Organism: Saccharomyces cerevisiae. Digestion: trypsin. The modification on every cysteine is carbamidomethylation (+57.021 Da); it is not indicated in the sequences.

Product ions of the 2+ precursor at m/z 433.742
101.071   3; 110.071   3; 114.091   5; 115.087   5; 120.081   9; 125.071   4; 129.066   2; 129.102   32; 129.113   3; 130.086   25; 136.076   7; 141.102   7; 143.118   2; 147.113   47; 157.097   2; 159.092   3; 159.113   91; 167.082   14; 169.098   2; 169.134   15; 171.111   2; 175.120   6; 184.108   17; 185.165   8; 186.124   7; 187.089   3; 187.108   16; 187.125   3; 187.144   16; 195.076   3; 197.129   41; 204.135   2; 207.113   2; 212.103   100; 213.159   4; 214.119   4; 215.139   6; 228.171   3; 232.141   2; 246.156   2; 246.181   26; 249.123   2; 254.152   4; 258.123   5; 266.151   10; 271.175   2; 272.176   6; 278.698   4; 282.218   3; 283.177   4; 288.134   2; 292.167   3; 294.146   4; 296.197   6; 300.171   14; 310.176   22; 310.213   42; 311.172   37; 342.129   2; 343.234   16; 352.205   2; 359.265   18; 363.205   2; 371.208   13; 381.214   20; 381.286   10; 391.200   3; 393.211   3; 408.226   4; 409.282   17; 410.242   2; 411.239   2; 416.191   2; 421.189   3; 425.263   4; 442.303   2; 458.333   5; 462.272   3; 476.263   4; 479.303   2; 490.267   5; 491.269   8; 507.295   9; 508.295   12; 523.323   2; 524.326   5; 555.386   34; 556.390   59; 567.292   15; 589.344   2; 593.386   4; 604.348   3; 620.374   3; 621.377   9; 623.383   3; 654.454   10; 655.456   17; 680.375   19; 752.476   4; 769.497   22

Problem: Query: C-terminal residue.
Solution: That is lysine (K).

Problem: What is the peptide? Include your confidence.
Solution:
1. SVLWAYK - 99%

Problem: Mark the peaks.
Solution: {"y1": 147.11, "y2": 310.18, "y3": 381.21, "y4": 567.29, "y5": 680.38, "b2": 187.11, "y1-H2O": 129.10, "y1-NH3": 130.09, "y2-H2O": 292.17, "y3-H2O": 363.21, "b2-H2O": 169.10, "a2": 159.11, "int. LWA": 371.21, "int. WAY": 421.19, "immonium Y": 136.08, "immonium W": 159.09}

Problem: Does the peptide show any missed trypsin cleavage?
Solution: Missed cleavages: none.